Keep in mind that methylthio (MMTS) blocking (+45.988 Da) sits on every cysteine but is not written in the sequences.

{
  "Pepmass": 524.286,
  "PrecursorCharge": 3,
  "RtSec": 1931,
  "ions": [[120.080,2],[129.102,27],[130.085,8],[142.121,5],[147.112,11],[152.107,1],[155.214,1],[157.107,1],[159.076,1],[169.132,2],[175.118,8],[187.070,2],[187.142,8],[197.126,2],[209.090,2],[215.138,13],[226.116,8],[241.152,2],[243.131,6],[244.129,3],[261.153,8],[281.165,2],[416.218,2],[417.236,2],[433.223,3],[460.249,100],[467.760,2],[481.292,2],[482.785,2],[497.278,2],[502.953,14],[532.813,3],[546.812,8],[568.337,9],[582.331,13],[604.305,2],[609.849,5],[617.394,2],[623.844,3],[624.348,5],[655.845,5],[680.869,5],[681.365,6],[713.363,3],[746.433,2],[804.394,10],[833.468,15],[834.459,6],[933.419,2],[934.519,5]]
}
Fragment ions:
147.112	y1 +K
261.153	y2 +N
416.218	y11^3+
481.292	b4
241.152	b4^2+
482.785	b9^2+
546.812	b10^2+ +Q
582.331	b11^2+ +A
655.845	b12^2+ +M(ox)
129.102	y1-18
130.085	y1-17
244.129	y2-17
281.165	b5-17^2+
502.953	parent-64^3+
Peptide: RAPRPVVSTQAM(ox)NK
Assignment confidence: 99%
Alternative assignments: none found
Modifications: oxidation on M12
Elemental formula: C65H115N23O20S
Protein match: Uncharacterized protein YPL245W (YPL245W, Q12179)
Position in protein: 21-34
Neutral mass: 1569.836 Da
Further peaks fit a co-eluting peptide: LTSETQLKK/2 at m/z 524.31, with b2 215.138, y5 617.394, y6 746.433, y7 833.468, y8 934.519

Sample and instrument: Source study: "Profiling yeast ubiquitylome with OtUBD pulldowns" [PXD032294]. Sample source (organism): Saccharomyces cerevisiae. Sample conditions: material: whole cell lysate, affinity pulldown eluate; medium: YPD; time: mid-exponential phase. Protein cleavage by trypsin. The measurements were made on Q Exactive.